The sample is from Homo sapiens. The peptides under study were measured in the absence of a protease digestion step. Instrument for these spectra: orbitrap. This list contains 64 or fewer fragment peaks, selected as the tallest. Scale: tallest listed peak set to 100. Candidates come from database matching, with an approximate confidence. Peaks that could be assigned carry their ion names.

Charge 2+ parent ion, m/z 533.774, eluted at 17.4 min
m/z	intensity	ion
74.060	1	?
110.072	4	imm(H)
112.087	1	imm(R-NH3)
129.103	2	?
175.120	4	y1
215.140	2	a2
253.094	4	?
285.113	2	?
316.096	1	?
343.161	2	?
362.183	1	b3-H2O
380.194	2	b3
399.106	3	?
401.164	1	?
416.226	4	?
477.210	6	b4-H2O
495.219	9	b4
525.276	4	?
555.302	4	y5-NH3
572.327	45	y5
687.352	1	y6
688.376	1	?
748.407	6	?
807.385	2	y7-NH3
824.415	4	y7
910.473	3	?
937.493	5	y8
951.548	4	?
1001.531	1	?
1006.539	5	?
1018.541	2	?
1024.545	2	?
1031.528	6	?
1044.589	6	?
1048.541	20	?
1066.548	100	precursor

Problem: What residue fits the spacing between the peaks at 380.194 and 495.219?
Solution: With a residue mass of 115.027, aspartate (D) matches the gap of 115.025.

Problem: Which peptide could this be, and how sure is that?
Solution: EIHDPRSGR
Confidence: 0.99

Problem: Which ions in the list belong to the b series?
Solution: b3 and b4.

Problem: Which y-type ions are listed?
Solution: y1, y5, y6, y7 and y8.